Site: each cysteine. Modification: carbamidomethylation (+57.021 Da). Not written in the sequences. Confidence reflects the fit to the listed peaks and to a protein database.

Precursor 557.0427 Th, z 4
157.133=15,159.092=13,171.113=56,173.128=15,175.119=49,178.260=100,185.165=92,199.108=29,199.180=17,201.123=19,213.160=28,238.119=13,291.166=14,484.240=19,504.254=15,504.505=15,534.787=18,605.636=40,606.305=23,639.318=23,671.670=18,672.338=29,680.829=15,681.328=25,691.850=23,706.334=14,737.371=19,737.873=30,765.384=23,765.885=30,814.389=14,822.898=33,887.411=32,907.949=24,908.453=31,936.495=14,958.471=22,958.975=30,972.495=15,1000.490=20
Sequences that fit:
#1 LVPTGLDFGQEGFTRFRER 0.90
Modified residues: none | Error: +1.3 ppm | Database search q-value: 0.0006 | Observed mass: 2224.142 Da
Assignments:
175.119,y1
185.165,a2
213.160,b2
484.240,internal PTGLD
534.787,y8(2+)
605.636,y15(3+)
639.318,y16(3+)
671.670,y17(3+)
691.850,y11(2+)
765.384,y12(2+)
765.885,y12(2+)+i
814.389,y13-17(2+)
822.898,y13(2+)
907.949,y15(2+)
908.453,y15(2+)+i
958.471,y16(2+)
958.975,y16(2+)+i

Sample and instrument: The sample originates from Homo sapiens. Conditions of this sample: strain: HEK293T expressing RUNX1-Clu-Myc; genotype: overexpression of RUNX1-Clu-Myc; treatment: MG132 then Lanatoside C; dose: MG132 5 µM; time: MG132 1 h, then Lanatoside C 6 h. The proteins were cleaved with trypsin. Fragmentation was carried out by HCD, with Orbitrap Fusion Lumos as the instrument.